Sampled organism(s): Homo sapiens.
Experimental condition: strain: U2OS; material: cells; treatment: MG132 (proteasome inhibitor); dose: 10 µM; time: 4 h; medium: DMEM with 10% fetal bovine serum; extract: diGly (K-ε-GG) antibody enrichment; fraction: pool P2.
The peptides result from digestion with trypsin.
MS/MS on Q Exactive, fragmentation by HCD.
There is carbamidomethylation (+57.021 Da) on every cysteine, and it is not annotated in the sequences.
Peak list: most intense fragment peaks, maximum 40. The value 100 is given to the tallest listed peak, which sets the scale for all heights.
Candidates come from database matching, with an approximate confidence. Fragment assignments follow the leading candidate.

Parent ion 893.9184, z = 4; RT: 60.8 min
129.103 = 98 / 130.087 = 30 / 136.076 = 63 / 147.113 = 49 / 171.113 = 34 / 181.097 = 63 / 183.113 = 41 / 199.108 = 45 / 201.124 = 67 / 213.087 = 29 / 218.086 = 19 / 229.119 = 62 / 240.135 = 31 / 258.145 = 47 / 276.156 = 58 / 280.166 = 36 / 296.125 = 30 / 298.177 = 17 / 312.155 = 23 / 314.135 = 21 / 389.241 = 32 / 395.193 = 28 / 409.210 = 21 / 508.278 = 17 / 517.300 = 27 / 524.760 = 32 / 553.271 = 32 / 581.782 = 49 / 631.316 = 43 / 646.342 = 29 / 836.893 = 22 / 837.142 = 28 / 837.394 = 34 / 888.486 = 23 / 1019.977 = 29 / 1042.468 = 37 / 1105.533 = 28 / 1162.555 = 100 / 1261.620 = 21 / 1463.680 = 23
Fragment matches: 147.11 y1 +K, 276.16 y2 +E, 389.24 y3 +I, 517.30 y4 +Q, 646.34 y5 +E, 888.49 y6 +K[GG], 524.76 y7 2+ +C, 1105.53 y8 +G, 553.27 y8 2+, 1162.56 y9 +G, 581.78 y9 2+, 1261.62 y10 +V, 631.32 y10 2+, 1463.68 y12 +SD, 1019.98 y17 2+, 836.89 y28 4+, 229.12 b2 +ID, 129.10 y1-H2O, 130.09 y1-NH3, 258.15 y2-H2O, 409.21 b4-H2O, 508.28 b5-H2O, 201.12 a2, 298.18 a3, 171.11 internal PT-CO, 181.10 internal PT-H2O, 199.11 internal PT, 213.09 internal DP, 296.13 internal DPT-H2O, 312.16 internal PDV, 314.14 internal DPT, 136.08 Imm-Y, 837.14 y28 4+ iso1, 837.39 y28 4+ iso2
Proposed sequence: IDPTVTM[Oxidation]M[Oxidation]QVEEKPDVTYSDVGGCK[GG]EQIEK [0.90]
Precursor mass error: +2.1 ppm | Backbone bonds with an ion: 13 of 29 | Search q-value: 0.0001 | Protein's organism: Homo sapiens | Neutral mass: 3571.644 Da